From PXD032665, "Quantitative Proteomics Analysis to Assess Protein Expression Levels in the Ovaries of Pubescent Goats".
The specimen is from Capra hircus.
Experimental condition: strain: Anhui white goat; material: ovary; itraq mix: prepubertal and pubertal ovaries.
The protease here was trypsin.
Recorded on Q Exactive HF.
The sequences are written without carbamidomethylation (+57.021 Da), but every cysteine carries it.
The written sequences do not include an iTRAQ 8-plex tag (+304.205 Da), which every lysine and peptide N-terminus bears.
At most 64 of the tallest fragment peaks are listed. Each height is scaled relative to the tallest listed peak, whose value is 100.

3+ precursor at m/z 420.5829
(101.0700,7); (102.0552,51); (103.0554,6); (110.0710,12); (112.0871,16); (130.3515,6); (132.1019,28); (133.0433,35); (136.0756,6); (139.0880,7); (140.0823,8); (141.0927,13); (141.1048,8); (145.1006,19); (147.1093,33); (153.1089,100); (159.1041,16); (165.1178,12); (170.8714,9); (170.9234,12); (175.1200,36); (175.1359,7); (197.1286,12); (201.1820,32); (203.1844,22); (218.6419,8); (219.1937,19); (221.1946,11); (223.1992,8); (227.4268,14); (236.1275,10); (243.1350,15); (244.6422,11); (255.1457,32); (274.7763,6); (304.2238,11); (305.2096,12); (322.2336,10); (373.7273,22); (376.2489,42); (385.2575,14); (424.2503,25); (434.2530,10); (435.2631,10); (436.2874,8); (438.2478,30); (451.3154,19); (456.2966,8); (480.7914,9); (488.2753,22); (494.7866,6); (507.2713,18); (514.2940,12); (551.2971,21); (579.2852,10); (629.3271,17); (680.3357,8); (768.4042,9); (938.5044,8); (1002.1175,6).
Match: AVRDELPR
Probability: 99%
Modifications: only the fixed ones
Chemical formula: C47[13C]7H94N17[15N]O16
Share of listed intensity explained: 28%
Bond coverage: 6 of 7
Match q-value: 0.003
Neutral mass: 1258.727 Da
Stretches of unproven order: V2-R3
Fragment annotation:
| m/z | ion |
|---|---|
| 102.0552 | imm(E) |
| 112.0871 | imm(R-NH3) |
| 175.1200 | y(1) |
| 255.1457 | y(2)-NH3 |
| 373.7273 | b(4)++ |
| 376.2489 | b(1) |
| 385.2575 | y(3) |
| 438.2478 | b(5)++ |
| 494.7866 | b(6)++ |
| 514.2940 | y(4) |
| 629.3271 | y(5) |
| 768.4042 | y(6)-NH3 |